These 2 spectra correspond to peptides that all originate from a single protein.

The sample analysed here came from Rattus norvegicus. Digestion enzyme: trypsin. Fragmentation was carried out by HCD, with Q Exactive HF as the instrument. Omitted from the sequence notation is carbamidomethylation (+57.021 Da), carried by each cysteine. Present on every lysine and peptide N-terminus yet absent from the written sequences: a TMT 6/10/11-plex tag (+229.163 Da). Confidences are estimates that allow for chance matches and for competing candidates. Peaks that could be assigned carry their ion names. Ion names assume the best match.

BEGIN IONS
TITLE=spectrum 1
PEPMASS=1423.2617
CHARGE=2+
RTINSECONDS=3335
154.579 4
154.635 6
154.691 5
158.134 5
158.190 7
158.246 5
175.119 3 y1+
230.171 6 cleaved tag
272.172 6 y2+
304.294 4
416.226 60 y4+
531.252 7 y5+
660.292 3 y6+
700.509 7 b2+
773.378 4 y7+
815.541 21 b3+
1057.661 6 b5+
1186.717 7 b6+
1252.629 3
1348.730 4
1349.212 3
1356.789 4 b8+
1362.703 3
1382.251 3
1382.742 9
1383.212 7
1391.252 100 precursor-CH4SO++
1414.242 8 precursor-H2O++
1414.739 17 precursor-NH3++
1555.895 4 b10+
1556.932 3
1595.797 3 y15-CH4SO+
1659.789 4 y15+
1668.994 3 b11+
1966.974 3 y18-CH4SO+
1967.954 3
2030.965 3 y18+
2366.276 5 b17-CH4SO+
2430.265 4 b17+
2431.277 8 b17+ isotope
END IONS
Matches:
1. LKDLEEGIQALM(ox)QELEDGSPR (prob. 0.99)

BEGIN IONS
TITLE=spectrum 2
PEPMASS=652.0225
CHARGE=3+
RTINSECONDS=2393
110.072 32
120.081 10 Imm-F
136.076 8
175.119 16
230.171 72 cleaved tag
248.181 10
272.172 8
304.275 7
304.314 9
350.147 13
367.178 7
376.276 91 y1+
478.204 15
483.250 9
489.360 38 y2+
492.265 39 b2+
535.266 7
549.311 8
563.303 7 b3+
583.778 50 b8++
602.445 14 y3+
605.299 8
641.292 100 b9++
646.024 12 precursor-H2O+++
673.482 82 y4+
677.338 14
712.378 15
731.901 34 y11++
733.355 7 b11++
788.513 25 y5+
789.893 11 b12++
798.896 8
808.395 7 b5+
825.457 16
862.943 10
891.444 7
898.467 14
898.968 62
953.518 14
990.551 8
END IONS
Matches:
1. FDANMRSDDALLK (prob. 0.99)

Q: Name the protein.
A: Somatotropin (Gh1, P01244).

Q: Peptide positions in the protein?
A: LKDLEEGIQALMQELEDGSPR (138-158), FDANMRSDDALLK (170-182).

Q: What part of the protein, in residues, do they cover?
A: They account for 34 of the protein's 216 residues (16%).